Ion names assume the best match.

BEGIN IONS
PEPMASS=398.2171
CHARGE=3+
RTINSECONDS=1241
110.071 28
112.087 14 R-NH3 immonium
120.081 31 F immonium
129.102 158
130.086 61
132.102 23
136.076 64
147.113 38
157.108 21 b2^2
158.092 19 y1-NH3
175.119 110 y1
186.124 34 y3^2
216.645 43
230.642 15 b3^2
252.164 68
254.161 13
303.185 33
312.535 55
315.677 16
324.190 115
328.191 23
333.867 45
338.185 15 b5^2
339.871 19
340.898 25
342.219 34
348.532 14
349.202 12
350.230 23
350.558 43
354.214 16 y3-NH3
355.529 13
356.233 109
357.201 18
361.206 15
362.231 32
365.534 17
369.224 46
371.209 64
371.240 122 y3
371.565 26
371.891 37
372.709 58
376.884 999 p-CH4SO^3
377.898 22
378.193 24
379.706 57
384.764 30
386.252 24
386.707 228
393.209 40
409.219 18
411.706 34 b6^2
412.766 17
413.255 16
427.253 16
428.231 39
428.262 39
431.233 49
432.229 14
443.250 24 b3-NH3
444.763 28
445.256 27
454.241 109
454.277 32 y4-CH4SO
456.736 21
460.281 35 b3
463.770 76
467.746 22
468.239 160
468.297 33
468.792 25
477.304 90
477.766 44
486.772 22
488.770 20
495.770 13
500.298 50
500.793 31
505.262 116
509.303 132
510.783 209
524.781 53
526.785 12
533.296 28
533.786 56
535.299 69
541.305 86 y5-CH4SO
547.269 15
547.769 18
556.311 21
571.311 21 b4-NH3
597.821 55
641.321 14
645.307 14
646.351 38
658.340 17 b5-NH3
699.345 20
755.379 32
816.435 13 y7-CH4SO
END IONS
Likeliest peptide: RRFQSM(+15.99)PVR (0.90)
Mods: oxidation on M6; Elemental formula: C50H85N19O13S; Error: -0.0 ppm; Bond coverage: 5 of 8; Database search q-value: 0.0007; Organism: Homo sapiens; Observed mass: 1191.629 Da; Residues the ladder does not order: Q4-S5, P7-V8

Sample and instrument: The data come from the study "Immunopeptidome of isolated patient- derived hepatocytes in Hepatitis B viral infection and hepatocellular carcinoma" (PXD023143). Sample source (organism): Homo sapiens. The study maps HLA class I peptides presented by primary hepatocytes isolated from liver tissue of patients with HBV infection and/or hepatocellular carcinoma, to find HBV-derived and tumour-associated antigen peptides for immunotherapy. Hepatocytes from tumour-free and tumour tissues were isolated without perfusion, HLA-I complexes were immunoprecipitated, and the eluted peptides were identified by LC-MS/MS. Experimental condition: extract: HLA-I bound peptides (immunoprecipitation). No protease was used to prepare these peptides. For these measurements the instrument was Orbitrap Fusion Lumos and fragmentation was done by HCD.